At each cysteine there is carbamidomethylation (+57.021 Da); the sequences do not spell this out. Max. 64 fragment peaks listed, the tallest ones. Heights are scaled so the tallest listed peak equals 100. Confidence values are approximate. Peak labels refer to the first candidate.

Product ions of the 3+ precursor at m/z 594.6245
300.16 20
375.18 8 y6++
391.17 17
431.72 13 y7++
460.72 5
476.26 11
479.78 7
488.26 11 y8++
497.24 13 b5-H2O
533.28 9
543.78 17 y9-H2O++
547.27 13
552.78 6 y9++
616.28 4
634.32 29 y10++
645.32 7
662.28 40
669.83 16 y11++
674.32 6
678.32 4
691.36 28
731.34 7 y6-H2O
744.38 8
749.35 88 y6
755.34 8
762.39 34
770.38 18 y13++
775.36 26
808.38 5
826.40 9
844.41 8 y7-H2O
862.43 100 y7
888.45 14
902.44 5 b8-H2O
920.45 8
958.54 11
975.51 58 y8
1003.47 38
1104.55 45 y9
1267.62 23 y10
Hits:
- EISNAYEILSDDEKR: 0.99
Mods: none | Formula: C75H120N20O30 | Monoisotopic mass: 1780.8479 Da | Share of listed intensity explained: 58% | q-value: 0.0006 | Residues the ladder does not order: E1-I2, S3-N4, S10-R15

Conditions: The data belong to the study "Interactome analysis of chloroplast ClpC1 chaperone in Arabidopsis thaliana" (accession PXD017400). This one is from Arabidopsis thaliana. Experimental condition: material: rosette leaf, StrepTactin affinity eluate. The digestion used trypsin. Data acquired on Q Exactive.